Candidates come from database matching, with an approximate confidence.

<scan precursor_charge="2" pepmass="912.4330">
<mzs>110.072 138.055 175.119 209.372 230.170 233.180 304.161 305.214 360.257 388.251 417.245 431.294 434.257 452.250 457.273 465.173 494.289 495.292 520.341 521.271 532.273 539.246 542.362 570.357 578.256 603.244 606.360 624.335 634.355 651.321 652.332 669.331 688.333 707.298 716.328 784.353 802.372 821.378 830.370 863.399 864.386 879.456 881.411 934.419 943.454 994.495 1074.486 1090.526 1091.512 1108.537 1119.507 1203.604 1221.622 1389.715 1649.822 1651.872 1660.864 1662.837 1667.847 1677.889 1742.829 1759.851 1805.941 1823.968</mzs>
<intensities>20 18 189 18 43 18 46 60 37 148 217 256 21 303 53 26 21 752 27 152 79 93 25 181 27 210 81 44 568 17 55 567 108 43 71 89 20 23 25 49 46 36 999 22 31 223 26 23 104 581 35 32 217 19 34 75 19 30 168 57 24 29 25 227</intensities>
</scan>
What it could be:
* [+304.2071]-M[+15.9949]C[+47.9847]INLPDHDLER [90%]
Calculated monoisotopic mass: 1822.8514 Da; Bonds covered: 11 of 11; Taxon: Python bivittatus; Neutral mass: 1822.851 Da; Residues the ladder does not order: none
Interpreted peaks: 110.072 imm H, 175.119 y1, 304.161 y2, 305.214 tag ion, 417.245 y3, 452.250 b1, 465.173 int(PDHD), 532.273 y4, 539.246 b2-CH4SO, 578.256 int(PDHDL), 603.244 b2, 651.321 y5-H2O, 652.332 b3-CH4SO, 669.331 y5, 688.333 a3, 707.298 int(PDHDLE), 716.328 b3, 784.353 y6, 802.372 a4, 830.370 b4, 863.399 y7-H2O, 864.386 y7-NH3, 879.456 b5-CH4SO, 881.411 y7, 943.454 b5, 994.495 y8, 1090.526 y9-H2O, 1091.512 y9-NH3, 1108.537 y9, 1203.604 y10-H2O, 1221.622 y10

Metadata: The sample derives from Python bivittatus. The sample: material: heart ventricle tissue; mixed: pooled feeding timepoints (TMT multiplex). Proteins were proteolysed with trypsin. Instrument = Q Exactive HF-X. Peaks come from MaxQuant's processed lists, in which most multiply charged fragments are given as 1+.